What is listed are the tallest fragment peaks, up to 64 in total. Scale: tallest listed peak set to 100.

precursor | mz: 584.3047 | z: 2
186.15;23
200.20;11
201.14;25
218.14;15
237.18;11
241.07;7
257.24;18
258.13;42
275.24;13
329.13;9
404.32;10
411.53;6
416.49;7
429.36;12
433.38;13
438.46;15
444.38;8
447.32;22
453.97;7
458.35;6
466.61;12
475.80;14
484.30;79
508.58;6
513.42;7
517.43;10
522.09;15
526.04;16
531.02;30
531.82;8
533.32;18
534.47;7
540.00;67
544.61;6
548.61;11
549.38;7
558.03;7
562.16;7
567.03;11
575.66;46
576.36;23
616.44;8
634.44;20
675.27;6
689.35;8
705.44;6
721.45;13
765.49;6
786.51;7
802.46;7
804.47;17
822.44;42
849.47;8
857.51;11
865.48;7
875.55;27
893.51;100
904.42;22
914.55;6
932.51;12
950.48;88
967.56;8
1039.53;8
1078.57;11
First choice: KKFETSTAGQA
Probability: 0.99
Runners-up: none found
Elemental formula: C50H82N14O18 | Calculated monoisotopic mass: 1166.5932 Da | Precursor mass error: +1.5 ppm | Backbone bonds with an ion: 10 of 10 | Species: Pogona vitticeps | Stretches of unproven order: none
Assignments:
y2 218.14
y3 275.24
y5 447.32
y10 1039.53
b2 257.24
b3 404.32
b4 533.32
b5 634.44
b6 721.45
b7 822.44
b8 893.51
b9 950.48
b9++ 475.80
b10 1078.57
b10++ 540.00
y2-H2O 200.20
y2-NH3 201.14
y3-NH3 258.13
y4-NH3 329.13
b5-H2O 616.44
b7-H2O 804.47
b8-H2O 875.55
b9-H2O 932.51
a8 865.48
precursor-H2O++ 575.66
b4 isotope 534.47

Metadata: Organism: Pogona vitticeps. The sample was digested using trypsin. Mass spectrometer used: Orbitrap Fusion Lumos. Fragment tolerance: 0.5 m/z.